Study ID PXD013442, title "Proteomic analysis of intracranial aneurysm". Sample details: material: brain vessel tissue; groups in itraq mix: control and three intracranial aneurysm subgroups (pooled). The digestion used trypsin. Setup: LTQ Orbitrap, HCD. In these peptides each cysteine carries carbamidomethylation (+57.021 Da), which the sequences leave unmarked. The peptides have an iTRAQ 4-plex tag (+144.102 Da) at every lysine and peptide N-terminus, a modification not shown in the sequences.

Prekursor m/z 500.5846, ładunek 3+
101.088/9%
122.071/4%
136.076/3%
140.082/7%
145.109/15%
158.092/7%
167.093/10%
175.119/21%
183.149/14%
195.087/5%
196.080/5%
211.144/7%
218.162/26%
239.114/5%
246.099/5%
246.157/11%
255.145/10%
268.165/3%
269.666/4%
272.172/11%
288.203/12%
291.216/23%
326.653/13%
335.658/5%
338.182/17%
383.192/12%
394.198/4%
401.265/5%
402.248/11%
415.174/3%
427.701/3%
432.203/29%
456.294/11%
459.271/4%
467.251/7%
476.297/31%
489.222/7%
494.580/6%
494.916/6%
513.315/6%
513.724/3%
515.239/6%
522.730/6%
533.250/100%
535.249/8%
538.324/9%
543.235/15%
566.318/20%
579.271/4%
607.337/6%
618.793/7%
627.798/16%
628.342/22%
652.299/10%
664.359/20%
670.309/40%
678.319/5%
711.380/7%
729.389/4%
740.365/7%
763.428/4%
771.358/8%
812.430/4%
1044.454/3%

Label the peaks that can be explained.
533.250  y4+
670.309  y5+
432.203  y3+
218.162  a1+
628.342  b5+
175.119  y1+
627.798  y11++
145.109  cleaved tag
183.149  int PL-CO
326.653  y5-H2O++
383.192  int PLGD
272.172  y2+
246.157  b1+
456.294  b3+
255.145  y2-NH3+
652.299  y5-H2O+
771.358  y6+
158.092  y1-NH3+
711.380  b6-H2O+
211.144  int PL
618.793  y11-H2O++
494.916  prec-H2O+++ isotope
522.730  y9++
494.580  prec-H2O+++
515.239  y4-H2O+
513.315  b4+
239.114  int TH
335.658  y5++
729.389  b6+
579.271  y10++
812.430  b7-H2O+
1044.454  y9+
268.165  int PLG
513.724  y9-H2O++
427.701  y7-H2O++
415.174  y3-NH3+

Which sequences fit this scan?
1) TPLGDTTHTCPR, 0.99

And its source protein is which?
Immunoglobulin heavy constant gamma 3 (IGHG3, P01860), residues 102 to 113.